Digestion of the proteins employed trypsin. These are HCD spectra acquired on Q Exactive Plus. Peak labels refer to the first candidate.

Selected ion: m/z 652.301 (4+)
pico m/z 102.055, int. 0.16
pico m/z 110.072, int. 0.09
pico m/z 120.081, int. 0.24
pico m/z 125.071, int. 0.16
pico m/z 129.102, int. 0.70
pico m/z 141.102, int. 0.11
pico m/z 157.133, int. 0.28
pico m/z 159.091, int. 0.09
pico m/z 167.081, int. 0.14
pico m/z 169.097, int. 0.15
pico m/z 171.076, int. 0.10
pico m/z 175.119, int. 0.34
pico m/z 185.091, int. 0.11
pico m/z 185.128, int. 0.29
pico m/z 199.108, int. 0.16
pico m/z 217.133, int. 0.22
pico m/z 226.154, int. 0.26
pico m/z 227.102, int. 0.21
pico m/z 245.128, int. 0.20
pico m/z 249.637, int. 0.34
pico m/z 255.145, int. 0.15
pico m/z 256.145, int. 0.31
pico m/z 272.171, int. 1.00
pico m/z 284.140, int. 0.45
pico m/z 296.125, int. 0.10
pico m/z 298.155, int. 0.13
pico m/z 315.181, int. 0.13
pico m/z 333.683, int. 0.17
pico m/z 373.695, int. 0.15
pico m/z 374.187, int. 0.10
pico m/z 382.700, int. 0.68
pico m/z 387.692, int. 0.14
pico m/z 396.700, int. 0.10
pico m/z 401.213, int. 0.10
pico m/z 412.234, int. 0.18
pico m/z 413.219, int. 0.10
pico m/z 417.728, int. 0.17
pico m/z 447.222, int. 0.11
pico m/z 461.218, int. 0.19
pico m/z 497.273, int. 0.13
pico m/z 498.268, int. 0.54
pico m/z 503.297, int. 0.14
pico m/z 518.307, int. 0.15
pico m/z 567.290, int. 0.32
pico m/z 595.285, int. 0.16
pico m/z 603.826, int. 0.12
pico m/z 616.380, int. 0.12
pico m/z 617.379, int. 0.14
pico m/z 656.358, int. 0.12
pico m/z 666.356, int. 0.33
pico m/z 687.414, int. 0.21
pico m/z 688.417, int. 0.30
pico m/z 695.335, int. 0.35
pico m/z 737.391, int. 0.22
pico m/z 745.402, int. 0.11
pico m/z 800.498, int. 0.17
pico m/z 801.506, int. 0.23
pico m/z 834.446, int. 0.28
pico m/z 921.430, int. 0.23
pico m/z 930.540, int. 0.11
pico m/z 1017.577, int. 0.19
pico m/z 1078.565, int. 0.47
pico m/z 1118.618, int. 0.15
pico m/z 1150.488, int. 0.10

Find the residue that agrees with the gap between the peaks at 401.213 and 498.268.
The separation is 97.055, consistent with proline (P) at residue mass 97.053.

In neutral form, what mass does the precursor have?
The calculation (m/z − 1.00728) × 4 returns 2605.175 Da.

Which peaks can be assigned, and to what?
175.119 [y1 +R], 272.171 [y2 +P], 401.213 [y3 +E], 498.268 [y4 +P], 249.637 [y4++], 226.154 [b2 +KP], 497.273 [b5 +SPS], 255.145 [y2-NH3], 567.290 [y5-H3PO4], 666.356 [y6-H3PO4], 333.683 [y6-H3PO4++], 737.391 [y7-H3PO4], 834.446 [y8-H3PO4], 417.728 [y8-H3PO4++], 1078.565 [y10-H3PO4], 745.402 [y13-H3PO4++], 695.335 [b7-H3PO4], 396.700 [b8-H3PO4++], 921.430 [b9-H3PO4], 461.218 [b9-H3PO4++], 141.102 [int PA-CO], 167.081 [int PS-H2O], 169.097 [int PA], 185.091 [int PS], 199.108 [int PE-CO], 217.133 [int PF-CO], 227.102 [int PE], 245.128 [int PF], 256.145 [int PW-CO], 284.140 [int PW], 315.181 [int WK], 412.234 [int PWK], 413.219 [int PFPA], 656.358 [int PWKPF], 102.055 [immonium E], 120.081 [immonium F], 159.091 [immonium W]

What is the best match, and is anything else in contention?
KPSPSES[+79.9663]PEPWKPFPAVS[+79.9663]PEPR
Est. probability: 0.90
Alternatives: KPS[+79.9663]PSESPEPWKPFPAVS[+79.9663]PEPR (prob. 0.05)
Positional isomers that this scan does not fully resolve.

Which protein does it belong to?
Chromosome alignment-maintaining phosphoprotein 1 (CHAMP1, Q96JM3), residues 280 to 301.

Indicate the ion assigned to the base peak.
m/z 272.171 is identified as y2, representing the last 2 residues (PR), charge 1+.

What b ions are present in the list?
b2 and b5.

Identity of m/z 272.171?
The peak at m/z 272.171 is the ion y2, which here means the last 2 residues (PR), charge 1+.